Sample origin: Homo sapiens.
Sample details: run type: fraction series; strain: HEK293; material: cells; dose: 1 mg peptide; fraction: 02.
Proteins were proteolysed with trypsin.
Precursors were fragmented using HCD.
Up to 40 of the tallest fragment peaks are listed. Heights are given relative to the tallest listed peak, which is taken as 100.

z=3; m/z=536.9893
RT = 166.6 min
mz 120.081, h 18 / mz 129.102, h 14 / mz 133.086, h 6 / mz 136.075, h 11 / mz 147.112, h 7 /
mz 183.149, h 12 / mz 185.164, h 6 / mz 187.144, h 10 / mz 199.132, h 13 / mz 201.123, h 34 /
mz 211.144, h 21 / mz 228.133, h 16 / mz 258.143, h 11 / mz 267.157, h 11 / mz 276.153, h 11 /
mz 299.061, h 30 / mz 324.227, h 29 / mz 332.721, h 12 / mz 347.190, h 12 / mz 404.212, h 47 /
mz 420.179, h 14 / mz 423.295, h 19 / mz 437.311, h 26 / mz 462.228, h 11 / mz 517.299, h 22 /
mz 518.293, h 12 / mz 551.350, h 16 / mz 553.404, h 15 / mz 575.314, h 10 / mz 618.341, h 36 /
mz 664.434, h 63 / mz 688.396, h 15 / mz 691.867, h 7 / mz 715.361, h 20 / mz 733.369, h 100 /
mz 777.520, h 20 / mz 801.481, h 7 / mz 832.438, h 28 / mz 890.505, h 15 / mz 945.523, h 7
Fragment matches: 147.112 -> y1, 276.153 -> y2, 347.190 -> y3, 404.212 -> y4, 517.299 -> y5, 618.341 -> y6, 733.369 -> y7, 832.438 -> y8, 945.523 -> y9, 211.144 -> b2, 324.227 -> b3, 437.311 -> b4, 664.434 -> b6, 777.520 -> b7, 129.102 -> y1-H2O, 258.143 -> y2-H2O, 715.361 -> y7-H2O, 183.149 -> a2, 228.133 -> internal VQ, 423.295 -> internal PILV, 551.350 -> internal PILVQ
Match: LPILVQLVDTLGAEK
Certainty: confident
Calculated mass: 1607.9498 Da; Error: -2.3 ppm; Share of listed intensity explained: 68%; Measured neutral mass: 1607.946 Da; Residues the ladder does not order: L1-P2, V5-Q6